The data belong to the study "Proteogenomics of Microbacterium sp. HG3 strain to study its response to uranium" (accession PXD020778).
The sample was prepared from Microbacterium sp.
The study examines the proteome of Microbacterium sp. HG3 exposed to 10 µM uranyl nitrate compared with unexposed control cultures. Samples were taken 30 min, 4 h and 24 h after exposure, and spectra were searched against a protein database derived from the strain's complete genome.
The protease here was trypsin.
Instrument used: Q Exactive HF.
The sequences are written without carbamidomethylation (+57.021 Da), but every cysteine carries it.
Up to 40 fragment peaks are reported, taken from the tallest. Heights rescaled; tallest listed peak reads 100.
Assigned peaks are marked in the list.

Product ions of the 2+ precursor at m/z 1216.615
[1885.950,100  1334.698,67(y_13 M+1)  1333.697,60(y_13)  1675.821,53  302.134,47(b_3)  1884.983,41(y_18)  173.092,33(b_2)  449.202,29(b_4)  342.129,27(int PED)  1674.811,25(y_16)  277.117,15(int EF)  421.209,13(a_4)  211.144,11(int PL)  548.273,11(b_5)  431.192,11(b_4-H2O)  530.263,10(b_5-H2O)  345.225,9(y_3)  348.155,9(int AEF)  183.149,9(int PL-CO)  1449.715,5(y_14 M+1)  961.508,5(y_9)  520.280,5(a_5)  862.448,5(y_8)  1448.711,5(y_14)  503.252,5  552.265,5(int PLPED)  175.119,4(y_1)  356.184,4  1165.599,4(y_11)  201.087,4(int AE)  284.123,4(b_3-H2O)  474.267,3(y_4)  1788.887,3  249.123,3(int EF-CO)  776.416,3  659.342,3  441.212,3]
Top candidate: TAEFVPLPEDPAGFVSGMIEGLR (0.99)
Formula: C110H170N26O34S
Calculated monoisotopic mass: 2431.2093 Da
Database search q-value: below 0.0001
Order taken from the database: T1-A2, P6-L7, P8-E9, P11-A12, G13-F14, S16-I19, G21-L22